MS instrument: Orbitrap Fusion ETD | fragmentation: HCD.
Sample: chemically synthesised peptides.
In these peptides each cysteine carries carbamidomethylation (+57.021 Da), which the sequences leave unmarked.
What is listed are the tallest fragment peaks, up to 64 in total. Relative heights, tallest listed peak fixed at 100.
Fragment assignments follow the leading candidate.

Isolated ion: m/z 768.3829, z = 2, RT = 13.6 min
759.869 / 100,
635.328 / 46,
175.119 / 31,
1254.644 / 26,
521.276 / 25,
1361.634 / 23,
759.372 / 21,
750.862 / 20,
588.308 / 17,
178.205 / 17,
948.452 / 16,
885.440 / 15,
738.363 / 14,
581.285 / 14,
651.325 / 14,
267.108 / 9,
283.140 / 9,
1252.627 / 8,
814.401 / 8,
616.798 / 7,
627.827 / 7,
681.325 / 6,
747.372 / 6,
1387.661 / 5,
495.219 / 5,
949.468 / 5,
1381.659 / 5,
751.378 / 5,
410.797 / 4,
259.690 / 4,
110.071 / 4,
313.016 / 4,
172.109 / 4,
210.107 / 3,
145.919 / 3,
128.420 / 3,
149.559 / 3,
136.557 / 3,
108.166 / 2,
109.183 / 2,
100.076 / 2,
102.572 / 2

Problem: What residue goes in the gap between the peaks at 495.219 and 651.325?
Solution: Gap of 156.106 observed, consistent with residue mass 156.101 for arginine (R).

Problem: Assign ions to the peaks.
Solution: 759.869 = parent-NH3^2, 635.328 = y12^2, 175.119 = y1, 521.276 = y10^2, 1361.634 = b13, 759.372 = parent-H2O^2, 588.308 = y6, 948.452 = b8, 885.440 = y9, 581.285 = b11^2, 651.325 = b5, 267.108 = b2, 1252.627 = y12-NH3, 814.401 = y8, 616.798 = b12^2, 681.325 = b13^2, 495.219 = b4, 949.468 = b8 iso1, 1381.659 = y13-NH3, 110.071 = H immonium

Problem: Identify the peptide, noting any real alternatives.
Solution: HEVERAPEAAAAER
Est. probability: 99%
Other contenders: -